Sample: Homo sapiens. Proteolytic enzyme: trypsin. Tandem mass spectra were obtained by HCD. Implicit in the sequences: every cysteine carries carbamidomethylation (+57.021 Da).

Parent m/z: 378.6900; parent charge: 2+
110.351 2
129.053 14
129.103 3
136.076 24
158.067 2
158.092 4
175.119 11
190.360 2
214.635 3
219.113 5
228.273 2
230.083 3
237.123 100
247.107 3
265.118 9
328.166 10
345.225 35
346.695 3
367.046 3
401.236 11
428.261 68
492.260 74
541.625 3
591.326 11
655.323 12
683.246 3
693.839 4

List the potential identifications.
TYM[Oxidation]GLR [firm]

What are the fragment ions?
175.119 y1; 345.225 y3; 492.260 y4; 655.323 y5; 328.166 y5++; 265.118 b2; 158.092 y1-NH3; 428.261 y4-CH4SO; 591.326 y5-CH4SO; 247.107 b2-H2O; 237.123 a2; 136.076 immonium Y

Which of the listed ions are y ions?
y1, y3, y4 and y5.